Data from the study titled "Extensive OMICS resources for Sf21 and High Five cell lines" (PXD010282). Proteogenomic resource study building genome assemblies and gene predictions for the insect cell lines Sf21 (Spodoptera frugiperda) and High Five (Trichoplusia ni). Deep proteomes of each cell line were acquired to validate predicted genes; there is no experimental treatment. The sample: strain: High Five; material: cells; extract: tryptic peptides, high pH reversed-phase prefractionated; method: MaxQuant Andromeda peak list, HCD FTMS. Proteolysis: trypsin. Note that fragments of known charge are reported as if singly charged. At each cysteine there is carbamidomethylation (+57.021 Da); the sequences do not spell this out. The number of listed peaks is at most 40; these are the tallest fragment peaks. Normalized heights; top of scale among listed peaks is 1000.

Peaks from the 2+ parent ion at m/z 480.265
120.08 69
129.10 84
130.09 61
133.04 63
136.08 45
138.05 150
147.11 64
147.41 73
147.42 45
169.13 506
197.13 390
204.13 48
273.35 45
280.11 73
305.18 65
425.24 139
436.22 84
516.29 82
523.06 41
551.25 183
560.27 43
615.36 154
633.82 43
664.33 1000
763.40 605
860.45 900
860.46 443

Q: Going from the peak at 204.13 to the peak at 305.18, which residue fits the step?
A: Gap: 101.05 | Match: threonine (T) | Residue mass: 101.05

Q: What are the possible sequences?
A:
1. VPVIDMTGK (confident, 99%)

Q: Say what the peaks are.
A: 664.33 = y6, 860.45 = y8, 763.40 = y7, 169.13 = a2, 197.13 = b2, 551.25 = y5, 425.24 = internal-PVID, 436.22 = y4, 129.10 = y1-H2O, 305.18 = y3, 147.11 = y1, 130.09 = y1-NH3, 204.13 = y2